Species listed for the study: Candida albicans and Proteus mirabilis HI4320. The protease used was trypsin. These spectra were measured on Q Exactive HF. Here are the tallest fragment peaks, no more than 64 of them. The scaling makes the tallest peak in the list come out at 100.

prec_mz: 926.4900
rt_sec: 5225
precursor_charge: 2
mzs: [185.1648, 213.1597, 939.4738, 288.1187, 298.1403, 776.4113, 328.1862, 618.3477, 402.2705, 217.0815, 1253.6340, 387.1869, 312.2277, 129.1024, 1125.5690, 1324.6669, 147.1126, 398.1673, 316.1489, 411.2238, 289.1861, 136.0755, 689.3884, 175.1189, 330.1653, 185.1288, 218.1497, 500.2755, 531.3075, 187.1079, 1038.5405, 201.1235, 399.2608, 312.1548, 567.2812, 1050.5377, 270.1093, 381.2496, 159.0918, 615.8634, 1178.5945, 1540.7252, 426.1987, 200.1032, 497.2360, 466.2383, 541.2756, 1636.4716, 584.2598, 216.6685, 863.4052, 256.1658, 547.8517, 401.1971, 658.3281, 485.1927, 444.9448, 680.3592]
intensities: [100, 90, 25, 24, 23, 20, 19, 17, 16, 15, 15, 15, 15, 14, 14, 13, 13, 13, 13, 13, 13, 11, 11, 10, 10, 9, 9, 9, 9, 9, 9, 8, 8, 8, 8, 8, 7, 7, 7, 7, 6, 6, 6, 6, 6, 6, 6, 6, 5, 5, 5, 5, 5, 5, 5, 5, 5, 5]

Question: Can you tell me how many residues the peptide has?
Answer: Residue count: 19.

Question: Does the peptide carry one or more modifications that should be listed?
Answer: No, there is none to report.

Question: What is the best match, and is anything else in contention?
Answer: VIVSEAGASVYSASELAAK
Est. probability: 0.99
Not ruled out: none close

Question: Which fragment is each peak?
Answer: y1 147.1126; y2 218.1497; y3 289.1861; y4 402.2705; y5 531.3075; y6 618.3477; y7 689.3884; y8 776.4113; y9 939.4738; y10 1038.5405; y11 1125.5690; y13 1253.6340; y14 1324.6669; y16 1540.7252; b2 213.1597; b3 312.2277; b4 399.2608; y1-H2O 129.1024; y2-NH3 201.1235; y12-H2O 1178.5945; b4-H2O 381.2496; a2 185.1648; internal LA 185.1288; internal VS 187.1079; internal AGA 200.1032; internal SE 217.0815; internal LAA 256.1658; internal SEA-H2O 270.1093; internal SEA 288.1187; internal VSE-H2O 298.1403; internal SEL-H2O 312.1548; internal VSE 316.1489; internal SEL 330.1653; internal VSEA 387.1869; imm. Y 136.0755

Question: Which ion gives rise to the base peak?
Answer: m/z 185.1648 is labelled a2, which refers to the first 2 residues (VI), charge 1+, minus CO.

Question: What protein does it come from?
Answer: Transcription accessory protein (tex, B4EZJ1, Proteus mirabilis), residues 412 to 430.

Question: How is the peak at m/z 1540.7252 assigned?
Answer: The ion y16 gives the peak at m/z 1540.7252; it corresponds to the last 16 residues (SEAGASVYSASELAAK), charge 1+.

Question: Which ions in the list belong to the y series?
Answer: y1, y2, y3, y4, y5, y6, y7, y8, y9, y10, y11, y13, y14 and y16.